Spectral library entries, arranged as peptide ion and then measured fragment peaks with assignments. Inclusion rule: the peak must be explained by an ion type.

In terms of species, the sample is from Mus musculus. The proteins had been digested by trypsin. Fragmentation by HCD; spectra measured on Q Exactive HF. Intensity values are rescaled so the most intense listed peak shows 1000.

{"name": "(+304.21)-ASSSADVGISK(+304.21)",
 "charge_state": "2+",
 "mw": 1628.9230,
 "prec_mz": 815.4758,
 "mz": [305.216, 348.258, 376.254, 451.323, 538.355, 651.442, 680.395, 708.390, 708.461, 807.531, 823.417, 922.486, 979.507, 993.601, 1064.596, 1092.593],
 "intensity": [337, 112, 409, 398, 525, 92, 98, 237, 659, 258, 1000, 320, 602, 77, 94, 98],
 "annotation": ["cleaved tag", "a1", "b1", "y1", "y2", "y3", "a5", "b5", "y4", "y5", "b6", "b7", "b8", "y7", "a9", "b9"]}
Est. probability: 99%

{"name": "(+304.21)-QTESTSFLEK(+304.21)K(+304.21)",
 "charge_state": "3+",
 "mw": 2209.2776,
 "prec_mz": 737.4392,
 "mz": [120.082, 305.215, 405.280, 433.275, 442.317, 451.322, 534.324, 635.372, 663.367, 750.402, 774.473, 851.447, 880.492, 883.626, 889.515, 920.469, 938.480, 1012.670, 1057.552, 1067.538, 1085.547, 1125.754, 1198.634, 1272.824, 1327.679, 1359.851],
 "intensity": [181, 1000, 243, 783, 104, 903, 285, 73, 434, 172, 183, 240, 88, 192, 82, 224, 303, 246, 165, 250, 238, 175, 277, 79, 251, 100],
 "annotation": ["imm. F", "cleaved tag", "a1", "b1", "y2++", "y1", "b2", "a3", "b3", "b4", "y8++", "b5", "b10++", "y2", "y10++", "b6-H2O", "b6", "y3", "a7", "b7-H2O", "b7", "y4", "b8", "y5", "b9", "y6"]}
Est. probability: 99%

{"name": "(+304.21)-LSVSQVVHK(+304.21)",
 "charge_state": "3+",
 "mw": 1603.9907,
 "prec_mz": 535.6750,
 "mz": [110.072, 294.694, 305.216, 451.323, 505.333, 588.382, 604.401, 687.452, 691.436, 819.493, 918.561],
 "intensity": [1000, 427, 182, 986, 400, 439, 305, 289, 357, 315, 211],
 "annotation": ["imm. H", "y2++", "cleaved tag", "y1", "b2", "y2", "b3", "y3", "b4", "b5", "b6"]}
Est. probability: 99%

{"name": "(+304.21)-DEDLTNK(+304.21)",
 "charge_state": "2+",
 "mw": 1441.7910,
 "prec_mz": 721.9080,
 "mz": [305.215, 420.243, 451.322, 521.293, 548.341, 549.287, 565.366, 646.308, 664.315, 666.415, 712.903, 749.405, 777.401, 779.500, 850.450, 860.439, 878.447, 894.526, 964.498, 992.494, 1023.567],
 "intensity": [263, 333, 546, 28, 24, 118, 339, 32, 1000, 390, 39, 99, 393, 399, 36, 119, 208, 99, 29, 163, 151],
 "annotation": ["cleaved tag", "b1", "y1", "a2", "y2-NH3", "b2", "y2", "b3-H2O", "b3", "y3", "precursor-H2O++", "a4", "b4", "y4", "a5", "b5-H2O", "b5", "y5", "a6", "b6", "y6"]}
Est. probability: 99%

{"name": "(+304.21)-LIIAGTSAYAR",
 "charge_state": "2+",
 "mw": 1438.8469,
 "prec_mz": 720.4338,
 "mz": [112.087, 136.076, 158.093, 175.119, 229.130, 246.156, 305.215, 390.304, 392.194, 409.220, 418.299, 480.257, 503.389, 531.384, 567.291, 644.469, 711.428, 715.506, 725.360, 772.525, 779.371, 796.397, 855.565, 873.577, 909.482, 942.596, 960.607, 1013.635, 1022.566, 1031.645],
 "intensity": [41, 353, 106, 697, 168, 137, 423, 424, 198, 42, 1000, 130, 90, 646, 143, 509, 103, 279, 240, 123, 66, 526, 64, 104, 636, 89, 77, 112, 879, 91],
 "annotation": ["imm. R-NH3", "imm. Y", "y1-NH3", "y1", "y2-NH3", "y2", "cleaved tag", "a1", "y3-NH3", "y3", "b1", "y4", "a2", "b2", "y5", "b3", "precursor-H2O++", "b4", "y7", "b5", "y8-NH3", "y8", "b6-H2O", "b6", "y9", "b7-H2O", "b7", "b8-H2O", "y10", "b8"]}
Est. probability: 99%

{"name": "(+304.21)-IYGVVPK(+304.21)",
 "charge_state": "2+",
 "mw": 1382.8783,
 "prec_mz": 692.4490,
 "mz": [136.076, 305.215, 320.161, 390.304, 418.299, 451.321, 548.375, 581.364, 638.386, 647.443, 709.460, 737.455, 803.535, 808.526, 836.523, 966.599],
 "intensity": [27, 295, 78, 199, 387, 168, 1000, 95, 261, 126, 115, 397, 50, 85, 332, 62],
 "annotation": ["imm. Y", "cleaved tag", "int(YGV)", "a1", "b1", "y1", "y2", "b2", "b3", "y3", "a4", "b4", "y5", "a5", "b5", "y6"]}
Est. probability: 99%